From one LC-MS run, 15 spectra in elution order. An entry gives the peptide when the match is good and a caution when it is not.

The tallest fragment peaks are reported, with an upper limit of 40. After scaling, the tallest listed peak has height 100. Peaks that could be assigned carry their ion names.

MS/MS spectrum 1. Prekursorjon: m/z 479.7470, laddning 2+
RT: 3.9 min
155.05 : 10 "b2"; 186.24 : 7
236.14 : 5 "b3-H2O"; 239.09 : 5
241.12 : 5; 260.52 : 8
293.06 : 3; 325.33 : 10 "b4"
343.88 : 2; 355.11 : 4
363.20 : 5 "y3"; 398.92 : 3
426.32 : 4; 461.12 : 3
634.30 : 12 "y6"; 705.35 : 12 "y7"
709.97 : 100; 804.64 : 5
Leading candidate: GPVAAEASEK (highly likely)
Calculated monoisotopic mass: 957.4767 Da; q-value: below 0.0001

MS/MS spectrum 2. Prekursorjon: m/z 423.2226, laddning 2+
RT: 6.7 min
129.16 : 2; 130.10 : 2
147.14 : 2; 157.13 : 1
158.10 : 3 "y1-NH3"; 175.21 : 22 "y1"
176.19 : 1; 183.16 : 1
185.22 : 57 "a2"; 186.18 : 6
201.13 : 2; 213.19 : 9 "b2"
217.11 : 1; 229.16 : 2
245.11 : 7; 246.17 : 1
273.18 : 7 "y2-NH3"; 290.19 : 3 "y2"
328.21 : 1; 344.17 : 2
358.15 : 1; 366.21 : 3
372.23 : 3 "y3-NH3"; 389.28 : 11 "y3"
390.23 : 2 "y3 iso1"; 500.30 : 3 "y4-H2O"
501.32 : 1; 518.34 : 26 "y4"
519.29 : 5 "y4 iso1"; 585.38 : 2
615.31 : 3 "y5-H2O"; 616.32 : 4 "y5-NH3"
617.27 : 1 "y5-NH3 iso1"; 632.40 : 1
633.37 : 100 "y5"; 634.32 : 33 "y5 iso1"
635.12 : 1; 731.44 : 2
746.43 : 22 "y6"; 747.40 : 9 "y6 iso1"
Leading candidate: VIDEVDR (almost certain)
Calculated monoisotopic mass: 844.4290 Da; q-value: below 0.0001

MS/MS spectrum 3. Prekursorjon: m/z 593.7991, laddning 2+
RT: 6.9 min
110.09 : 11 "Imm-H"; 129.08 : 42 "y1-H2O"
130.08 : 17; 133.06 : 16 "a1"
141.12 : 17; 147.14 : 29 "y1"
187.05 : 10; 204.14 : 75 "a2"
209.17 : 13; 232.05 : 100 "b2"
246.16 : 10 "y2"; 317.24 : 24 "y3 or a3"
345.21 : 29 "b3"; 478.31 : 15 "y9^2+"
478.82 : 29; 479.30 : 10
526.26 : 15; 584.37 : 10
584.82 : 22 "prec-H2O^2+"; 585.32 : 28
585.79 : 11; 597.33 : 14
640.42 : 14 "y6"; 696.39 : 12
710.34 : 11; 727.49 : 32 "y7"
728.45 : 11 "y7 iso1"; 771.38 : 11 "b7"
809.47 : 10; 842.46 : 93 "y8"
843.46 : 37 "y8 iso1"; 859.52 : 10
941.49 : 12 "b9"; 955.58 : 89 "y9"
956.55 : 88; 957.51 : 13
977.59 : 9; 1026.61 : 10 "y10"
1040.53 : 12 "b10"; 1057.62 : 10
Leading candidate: C[+57.0215]AIDSSHVAVK (almost certain)
Calculated monoisotopic mass: 1185.5812 Da; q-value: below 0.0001

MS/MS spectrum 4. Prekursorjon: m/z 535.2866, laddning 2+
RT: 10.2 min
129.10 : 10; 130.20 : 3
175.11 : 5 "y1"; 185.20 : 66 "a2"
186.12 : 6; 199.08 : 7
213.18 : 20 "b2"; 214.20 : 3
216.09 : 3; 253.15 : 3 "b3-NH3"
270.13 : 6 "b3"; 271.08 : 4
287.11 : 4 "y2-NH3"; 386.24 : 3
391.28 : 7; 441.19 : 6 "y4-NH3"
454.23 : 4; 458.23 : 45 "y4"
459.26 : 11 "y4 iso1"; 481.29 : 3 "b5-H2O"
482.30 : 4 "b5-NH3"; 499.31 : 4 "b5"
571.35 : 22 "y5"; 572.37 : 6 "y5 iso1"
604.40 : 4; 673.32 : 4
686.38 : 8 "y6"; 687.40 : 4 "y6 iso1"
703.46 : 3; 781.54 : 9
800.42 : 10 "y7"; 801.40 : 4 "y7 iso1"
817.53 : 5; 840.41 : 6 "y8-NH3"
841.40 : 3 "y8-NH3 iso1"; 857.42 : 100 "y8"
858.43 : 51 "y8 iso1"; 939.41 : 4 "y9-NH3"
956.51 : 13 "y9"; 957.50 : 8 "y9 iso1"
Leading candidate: IVGNDIPGER (almost certain)
Calculated monoisotopic mass: 1068.5564 Da; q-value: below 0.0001

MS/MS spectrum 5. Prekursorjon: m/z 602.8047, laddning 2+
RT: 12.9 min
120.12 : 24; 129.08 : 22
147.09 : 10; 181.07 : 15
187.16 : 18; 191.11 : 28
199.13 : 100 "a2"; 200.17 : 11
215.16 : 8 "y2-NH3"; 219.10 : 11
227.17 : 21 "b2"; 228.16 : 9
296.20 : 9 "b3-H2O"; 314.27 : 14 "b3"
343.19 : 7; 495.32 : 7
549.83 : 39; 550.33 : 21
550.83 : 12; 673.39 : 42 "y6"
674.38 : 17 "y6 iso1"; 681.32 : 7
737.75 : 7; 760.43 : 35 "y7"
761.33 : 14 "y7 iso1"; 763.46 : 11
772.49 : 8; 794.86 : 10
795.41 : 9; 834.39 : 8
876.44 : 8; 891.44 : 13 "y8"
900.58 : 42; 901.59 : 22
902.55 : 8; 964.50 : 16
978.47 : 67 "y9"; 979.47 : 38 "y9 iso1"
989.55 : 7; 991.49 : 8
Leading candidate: ILSMSPTENGR (highly likely)
Calculated monoisotopic mass: 1203.5918 Da; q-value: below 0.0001

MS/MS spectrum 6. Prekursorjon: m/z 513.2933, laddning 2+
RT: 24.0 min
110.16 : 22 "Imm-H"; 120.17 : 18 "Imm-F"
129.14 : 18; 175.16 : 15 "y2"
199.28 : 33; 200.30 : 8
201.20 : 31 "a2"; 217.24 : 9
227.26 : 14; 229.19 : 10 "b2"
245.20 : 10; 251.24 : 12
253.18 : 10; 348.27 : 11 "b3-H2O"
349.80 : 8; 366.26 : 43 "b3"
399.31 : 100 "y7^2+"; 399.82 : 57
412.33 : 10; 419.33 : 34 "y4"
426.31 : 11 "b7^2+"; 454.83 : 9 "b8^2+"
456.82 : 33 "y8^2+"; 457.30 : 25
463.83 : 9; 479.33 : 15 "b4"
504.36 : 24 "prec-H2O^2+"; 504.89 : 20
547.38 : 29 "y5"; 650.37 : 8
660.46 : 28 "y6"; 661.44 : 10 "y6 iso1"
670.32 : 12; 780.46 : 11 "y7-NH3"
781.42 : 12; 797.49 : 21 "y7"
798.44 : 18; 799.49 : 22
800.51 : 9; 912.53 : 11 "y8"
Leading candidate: LDHIKPFGV (almost certain)
Calculated monoisotopic mass: 1024.5706 Da; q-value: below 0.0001

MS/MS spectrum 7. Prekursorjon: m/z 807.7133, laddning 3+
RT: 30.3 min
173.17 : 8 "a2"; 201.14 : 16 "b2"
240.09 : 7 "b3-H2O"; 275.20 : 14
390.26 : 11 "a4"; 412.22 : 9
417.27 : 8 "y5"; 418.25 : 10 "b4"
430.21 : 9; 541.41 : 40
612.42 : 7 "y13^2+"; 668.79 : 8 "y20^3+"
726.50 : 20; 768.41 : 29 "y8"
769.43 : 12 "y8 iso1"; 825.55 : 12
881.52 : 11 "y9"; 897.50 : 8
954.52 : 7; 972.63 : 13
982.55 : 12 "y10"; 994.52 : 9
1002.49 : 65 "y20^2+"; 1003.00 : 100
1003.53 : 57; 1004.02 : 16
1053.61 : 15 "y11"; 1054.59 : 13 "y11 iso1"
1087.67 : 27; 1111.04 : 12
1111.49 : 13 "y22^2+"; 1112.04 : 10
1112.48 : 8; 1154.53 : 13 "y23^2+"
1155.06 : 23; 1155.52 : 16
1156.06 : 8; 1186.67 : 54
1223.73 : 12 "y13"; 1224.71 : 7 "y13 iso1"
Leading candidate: ISGC[+57.0215]PNSC[+57.0215]GQHGIATIGFFGGGAR (highly likely)
Calculated monoisotopic mass: 2420.1114 Da; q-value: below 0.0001

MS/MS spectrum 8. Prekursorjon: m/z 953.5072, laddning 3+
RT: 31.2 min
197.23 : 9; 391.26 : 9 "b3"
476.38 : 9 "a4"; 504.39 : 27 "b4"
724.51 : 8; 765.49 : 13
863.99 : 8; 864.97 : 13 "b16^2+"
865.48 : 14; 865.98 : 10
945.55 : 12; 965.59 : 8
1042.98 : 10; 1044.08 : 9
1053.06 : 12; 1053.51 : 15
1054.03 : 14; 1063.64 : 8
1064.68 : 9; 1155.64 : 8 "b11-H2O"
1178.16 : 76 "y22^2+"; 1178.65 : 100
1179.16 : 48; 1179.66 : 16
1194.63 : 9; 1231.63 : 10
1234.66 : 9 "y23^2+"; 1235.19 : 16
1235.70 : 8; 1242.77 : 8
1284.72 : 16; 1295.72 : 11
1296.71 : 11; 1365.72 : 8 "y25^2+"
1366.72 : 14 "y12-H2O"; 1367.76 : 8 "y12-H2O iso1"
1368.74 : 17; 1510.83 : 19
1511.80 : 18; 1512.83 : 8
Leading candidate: KYVIPGDVVTTGPFRPEQNTVLEGNK (about even)

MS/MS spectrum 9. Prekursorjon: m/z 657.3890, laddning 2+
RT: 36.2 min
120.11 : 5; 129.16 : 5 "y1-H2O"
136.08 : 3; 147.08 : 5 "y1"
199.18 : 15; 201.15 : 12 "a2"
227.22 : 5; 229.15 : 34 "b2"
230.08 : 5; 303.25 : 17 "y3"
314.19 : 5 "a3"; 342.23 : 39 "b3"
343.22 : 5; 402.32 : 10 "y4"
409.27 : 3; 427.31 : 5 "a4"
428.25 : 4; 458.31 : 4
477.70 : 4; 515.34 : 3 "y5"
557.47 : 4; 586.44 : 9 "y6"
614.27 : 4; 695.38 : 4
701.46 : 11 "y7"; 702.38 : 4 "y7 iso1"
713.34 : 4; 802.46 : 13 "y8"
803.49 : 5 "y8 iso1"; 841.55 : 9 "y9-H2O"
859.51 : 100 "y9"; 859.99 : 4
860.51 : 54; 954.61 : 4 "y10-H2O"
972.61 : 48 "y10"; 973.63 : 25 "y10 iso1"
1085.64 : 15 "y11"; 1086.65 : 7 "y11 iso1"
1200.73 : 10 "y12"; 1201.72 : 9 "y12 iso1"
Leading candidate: IDIIGTDALVGVK (almost certain)
Calculated monoisotopic mass: 1312.7602 Da; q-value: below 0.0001

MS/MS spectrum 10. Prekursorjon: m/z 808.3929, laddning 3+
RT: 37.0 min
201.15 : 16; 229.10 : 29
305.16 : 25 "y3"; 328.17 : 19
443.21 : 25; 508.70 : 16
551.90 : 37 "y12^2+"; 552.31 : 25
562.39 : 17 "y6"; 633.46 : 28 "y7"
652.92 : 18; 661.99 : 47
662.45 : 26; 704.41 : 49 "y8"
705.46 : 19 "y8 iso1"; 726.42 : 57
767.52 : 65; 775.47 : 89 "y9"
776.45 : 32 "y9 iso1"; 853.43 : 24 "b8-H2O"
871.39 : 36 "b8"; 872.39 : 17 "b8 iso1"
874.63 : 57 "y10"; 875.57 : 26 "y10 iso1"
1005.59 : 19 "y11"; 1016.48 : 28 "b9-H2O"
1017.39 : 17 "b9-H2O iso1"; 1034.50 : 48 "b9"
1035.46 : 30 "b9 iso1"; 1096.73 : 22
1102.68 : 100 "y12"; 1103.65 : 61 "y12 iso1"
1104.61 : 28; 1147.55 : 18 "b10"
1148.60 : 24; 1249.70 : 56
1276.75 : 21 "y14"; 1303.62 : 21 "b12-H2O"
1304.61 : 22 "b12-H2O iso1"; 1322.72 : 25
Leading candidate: MGHVESETYLSSPMVAAASAVTGK (highly likely)
Calculated monoisotopic mass: 2422.1508 Da; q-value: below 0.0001

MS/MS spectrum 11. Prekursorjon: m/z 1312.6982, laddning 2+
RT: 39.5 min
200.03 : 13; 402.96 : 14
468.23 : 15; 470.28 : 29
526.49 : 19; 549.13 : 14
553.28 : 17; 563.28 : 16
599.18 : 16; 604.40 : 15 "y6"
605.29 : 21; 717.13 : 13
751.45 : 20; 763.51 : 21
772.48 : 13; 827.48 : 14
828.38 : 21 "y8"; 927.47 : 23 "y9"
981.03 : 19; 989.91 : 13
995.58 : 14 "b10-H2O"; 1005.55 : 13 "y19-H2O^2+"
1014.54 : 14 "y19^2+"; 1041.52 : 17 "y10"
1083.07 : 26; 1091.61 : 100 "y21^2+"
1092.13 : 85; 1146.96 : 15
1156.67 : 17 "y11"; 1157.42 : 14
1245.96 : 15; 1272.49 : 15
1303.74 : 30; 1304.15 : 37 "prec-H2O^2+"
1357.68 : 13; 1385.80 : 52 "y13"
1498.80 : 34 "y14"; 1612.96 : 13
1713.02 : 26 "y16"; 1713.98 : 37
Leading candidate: ISIEPGTTITIINDDNVSHSILSGK (highly likely)
Calculated monoisotopic mass: 2623.3705 Da; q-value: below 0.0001

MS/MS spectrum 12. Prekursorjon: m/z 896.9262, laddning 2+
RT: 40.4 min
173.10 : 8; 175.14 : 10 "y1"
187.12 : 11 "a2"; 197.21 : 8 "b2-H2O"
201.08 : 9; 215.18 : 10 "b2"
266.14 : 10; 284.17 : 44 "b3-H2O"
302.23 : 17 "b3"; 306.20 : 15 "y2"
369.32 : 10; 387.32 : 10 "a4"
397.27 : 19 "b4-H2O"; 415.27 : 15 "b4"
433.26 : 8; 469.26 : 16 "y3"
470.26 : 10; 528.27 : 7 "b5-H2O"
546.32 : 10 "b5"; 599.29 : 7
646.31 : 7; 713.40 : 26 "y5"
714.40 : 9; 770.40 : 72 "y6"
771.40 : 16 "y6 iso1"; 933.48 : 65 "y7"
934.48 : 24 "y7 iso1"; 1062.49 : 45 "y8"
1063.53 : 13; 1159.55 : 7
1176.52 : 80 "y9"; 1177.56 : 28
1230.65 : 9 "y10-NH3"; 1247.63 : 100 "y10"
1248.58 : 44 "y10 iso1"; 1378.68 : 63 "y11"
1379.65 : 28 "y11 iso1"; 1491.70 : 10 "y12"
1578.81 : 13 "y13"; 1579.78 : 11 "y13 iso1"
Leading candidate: LTSLMANEYGPFYMR (almost certain)
Calculated monoisotopic mass: 1791.8324 Da; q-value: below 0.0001

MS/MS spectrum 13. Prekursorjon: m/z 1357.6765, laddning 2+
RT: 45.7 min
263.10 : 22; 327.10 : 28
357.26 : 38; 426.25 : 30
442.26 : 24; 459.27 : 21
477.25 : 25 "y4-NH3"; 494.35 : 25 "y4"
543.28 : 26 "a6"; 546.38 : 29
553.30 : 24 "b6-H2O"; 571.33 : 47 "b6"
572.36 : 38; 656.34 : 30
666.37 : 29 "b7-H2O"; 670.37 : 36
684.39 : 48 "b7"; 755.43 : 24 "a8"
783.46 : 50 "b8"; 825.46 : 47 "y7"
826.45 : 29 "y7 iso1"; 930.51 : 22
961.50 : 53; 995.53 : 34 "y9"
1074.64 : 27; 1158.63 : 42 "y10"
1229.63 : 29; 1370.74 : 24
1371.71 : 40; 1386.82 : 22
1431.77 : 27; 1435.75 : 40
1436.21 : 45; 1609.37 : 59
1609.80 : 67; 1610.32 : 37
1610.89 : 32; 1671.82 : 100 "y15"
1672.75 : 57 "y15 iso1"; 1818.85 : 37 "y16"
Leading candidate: VIEDGGIVIFPTDTVYGIGC[+57.0215]NPYSK (highly likely)
Calculated monoisotopic mass: 2713.3309 Da; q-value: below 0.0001

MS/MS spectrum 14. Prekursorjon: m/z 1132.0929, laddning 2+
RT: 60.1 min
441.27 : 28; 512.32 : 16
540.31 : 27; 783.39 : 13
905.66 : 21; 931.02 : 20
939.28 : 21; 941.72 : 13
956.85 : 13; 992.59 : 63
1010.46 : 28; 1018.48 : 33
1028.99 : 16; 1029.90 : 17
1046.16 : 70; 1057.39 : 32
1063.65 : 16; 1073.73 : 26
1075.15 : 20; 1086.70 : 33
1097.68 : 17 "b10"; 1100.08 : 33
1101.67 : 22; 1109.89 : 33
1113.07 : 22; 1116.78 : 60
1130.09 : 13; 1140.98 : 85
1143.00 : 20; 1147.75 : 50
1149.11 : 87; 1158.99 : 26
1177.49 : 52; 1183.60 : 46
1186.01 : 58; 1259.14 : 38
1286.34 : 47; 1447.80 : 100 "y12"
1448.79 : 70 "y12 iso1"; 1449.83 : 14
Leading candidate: YIPETLVPAIEELEENYLK (about even)

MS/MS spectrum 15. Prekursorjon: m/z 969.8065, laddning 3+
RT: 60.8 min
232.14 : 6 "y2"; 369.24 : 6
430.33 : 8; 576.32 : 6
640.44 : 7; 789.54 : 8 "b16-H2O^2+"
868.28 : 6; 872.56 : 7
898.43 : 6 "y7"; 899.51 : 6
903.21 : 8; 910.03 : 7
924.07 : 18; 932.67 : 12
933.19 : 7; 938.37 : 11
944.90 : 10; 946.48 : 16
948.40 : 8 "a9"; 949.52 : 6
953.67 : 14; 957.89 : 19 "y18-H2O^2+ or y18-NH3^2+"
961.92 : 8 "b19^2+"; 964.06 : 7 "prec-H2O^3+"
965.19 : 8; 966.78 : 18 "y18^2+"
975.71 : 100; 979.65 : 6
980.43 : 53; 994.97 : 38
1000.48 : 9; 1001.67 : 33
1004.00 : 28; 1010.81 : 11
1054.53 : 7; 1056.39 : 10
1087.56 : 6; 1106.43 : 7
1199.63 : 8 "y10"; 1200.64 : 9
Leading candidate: IPDGVSYEDAAAASM[+15.9949]TILTSWHMLVGR (about even); or IPDGVSYEDAAAASMTILTSWHM[+15.9949]LVGR (less likely)

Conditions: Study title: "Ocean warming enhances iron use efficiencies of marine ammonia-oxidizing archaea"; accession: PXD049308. Taxonomy: Nitrosopumilus maritimus SCM1. Sample details: strain: SCM1; material: whole cells; medium: trace metal clean medium with 1 mM ammonia. Proteolysis was carried out with trypsin. The instrument used was Orbitrap Fusion. Expect fragment mass errors of up to 0.5 m/z.